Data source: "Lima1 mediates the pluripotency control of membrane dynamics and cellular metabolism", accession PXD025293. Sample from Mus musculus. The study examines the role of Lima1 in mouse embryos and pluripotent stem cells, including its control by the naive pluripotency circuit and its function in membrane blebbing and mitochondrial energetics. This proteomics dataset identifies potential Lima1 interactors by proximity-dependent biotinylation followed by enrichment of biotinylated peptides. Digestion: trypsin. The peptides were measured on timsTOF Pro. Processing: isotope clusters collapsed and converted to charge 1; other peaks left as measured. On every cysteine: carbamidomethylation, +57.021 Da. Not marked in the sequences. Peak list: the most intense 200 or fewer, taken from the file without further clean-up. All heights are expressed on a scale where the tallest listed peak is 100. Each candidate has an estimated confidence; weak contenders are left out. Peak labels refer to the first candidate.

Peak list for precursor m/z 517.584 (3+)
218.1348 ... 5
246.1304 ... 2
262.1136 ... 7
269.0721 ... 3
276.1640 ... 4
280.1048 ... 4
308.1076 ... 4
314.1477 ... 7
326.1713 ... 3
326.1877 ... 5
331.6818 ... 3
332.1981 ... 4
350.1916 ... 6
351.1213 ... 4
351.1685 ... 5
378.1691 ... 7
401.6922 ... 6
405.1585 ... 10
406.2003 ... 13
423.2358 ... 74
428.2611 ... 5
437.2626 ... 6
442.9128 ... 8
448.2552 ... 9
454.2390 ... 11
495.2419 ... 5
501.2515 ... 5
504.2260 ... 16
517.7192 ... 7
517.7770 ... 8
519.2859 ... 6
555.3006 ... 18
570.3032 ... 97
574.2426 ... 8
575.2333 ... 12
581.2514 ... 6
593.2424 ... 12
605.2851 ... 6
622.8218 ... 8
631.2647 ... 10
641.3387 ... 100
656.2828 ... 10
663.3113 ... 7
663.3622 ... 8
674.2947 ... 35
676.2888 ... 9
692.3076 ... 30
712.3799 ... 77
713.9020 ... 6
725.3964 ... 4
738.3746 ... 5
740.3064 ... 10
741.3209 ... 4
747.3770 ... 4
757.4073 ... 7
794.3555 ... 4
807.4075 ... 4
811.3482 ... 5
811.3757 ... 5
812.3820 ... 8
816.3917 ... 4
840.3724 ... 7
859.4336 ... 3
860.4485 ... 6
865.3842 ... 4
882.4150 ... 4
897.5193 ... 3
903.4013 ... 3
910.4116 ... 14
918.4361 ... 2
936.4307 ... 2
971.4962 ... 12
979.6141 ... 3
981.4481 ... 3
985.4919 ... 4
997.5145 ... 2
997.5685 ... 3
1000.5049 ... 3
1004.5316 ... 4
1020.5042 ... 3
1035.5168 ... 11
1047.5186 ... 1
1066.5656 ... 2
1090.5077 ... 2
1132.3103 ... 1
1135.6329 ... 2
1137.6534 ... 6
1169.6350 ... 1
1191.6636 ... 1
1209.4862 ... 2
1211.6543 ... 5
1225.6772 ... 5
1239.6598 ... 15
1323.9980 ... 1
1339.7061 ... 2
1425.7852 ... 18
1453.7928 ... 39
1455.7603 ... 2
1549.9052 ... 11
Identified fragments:
- 276.1640: y(2)
- 308.1076: FC internal
- 326.1877: b(3)-H2O
- 405.1585: PFC internal
- 423.2358: y(3)
- 504.2260: b(4)
- 570.3032: y(4)
- 641.3387: y(5)
- 674.2947: b(6)-H2O
- 692.3076: b(6)
- 712.3799: y(6)
- 740.3064: PFCSTF internal
- 859.4336: y(7)
- 882.4150: a(8)
- 910.4116: b(8)
- 981.4481: b(9)
- 1047.5186: y(9)
Putative IDs:
#1 VPFCSTFAAFFTR (prob. 99%)
From protein: Transketolase (Tkt, P40142)
Location: 383-395
Organism: Mus musculus
Precursor neutral mass: 1549.730 Da
Order taken from the database: V1-C4, S5-T6, T12-R13